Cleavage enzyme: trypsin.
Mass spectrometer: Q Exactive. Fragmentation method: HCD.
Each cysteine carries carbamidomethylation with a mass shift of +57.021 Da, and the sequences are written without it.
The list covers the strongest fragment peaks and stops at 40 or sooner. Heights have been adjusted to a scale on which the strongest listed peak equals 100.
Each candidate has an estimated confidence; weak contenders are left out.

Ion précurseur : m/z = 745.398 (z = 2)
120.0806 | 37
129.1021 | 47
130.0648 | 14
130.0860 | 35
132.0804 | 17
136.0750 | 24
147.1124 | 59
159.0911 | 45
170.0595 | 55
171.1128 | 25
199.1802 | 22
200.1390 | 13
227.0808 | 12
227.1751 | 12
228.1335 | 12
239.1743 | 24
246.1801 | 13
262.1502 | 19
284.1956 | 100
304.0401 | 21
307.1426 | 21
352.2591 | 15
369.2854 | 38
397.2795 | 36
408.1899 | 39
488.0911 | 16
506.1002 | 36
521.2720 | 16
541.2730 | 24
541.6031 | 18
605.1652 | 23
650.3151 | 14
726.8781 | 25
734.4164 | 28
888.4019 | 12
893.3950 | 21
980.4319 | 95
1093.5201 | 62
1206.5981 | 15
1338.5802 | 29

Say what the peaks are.
147.1124 y1 +K
307.1426 y2 +C
408.1899 y3 +T
521.2720 y4 +I
650.3151 y5 +E
893.3950 y7 +NE
980.4319 y8 +S
1093.5201 y9 +I
1206.5981 y10 +L
171.1128 b2 +LG
284.1956 b3 +L
397.2795 b4 +L
129.1021 y1-H2O
130.0860 y1-NH3
369.2854 a4
199.1802 LL-CO internal
227.1751 LL internal

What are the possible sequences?
LGLLISNEEITCK
Confidence: almost certain

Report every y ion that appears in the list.
y1, y2, y3, y4, y5, y7, y8, y9 and y10.

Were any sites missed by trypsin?
No.

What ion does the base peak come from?
m/z 284.1956 is b3: the first 3 residues (LGL), charge 1+.